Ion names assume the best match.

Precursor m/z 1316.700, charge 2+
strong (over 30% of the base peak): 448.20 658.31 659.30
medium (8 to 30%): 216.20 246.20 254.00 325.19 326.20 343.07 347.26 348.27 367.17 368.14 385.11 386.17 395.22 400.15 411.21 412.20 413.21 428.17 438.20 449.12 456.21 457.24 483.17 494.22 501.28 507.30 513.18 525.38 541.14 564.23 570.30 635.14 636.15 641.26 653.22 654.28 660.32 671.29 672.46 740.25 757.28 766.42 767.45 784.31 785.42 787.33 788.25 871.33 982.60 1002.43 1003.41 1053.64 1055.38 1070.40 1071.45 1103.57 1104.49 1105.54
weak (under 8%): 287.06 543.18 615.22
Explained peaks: y2 246.20, y3 347.26, y4 448.20, y6 658.31, y7 787.33, y9 1002.43, y10 1103.57, b4 385.11, b5 456.21, b7 671.29, b8 784.31, b9 871.33, b11 1070.40, y6-NH3 641.26, b4-H2O 367.17, b5-H2O 438.20, b7-H2O 653.22, b8-H2O 766.42, a5 428.17, y4 13C 449.12, b5 13C 457.24
Best match: LGLTASQISQALMSQTSQEPLTTVK
Confidence in the match: secure
Bond coverage: 13 of 24; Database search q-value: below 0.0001; Protein's organism: Bacillus subtilis; Precursor neutral mass: 2631.385 Da

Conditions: Species sampled: Bacillus subtilis subsp. subtilis NCIB 3610 = ATCC 6051 = DSM 10. Sample conditions: strain: NCIB 3610; material: pellicle biofilm cells; time: 28 h. Protein cleavage by trypsin. Ion dissociation was performed by HCD. Fragments were measured at unit resolution, so match them within 0.5 m/z.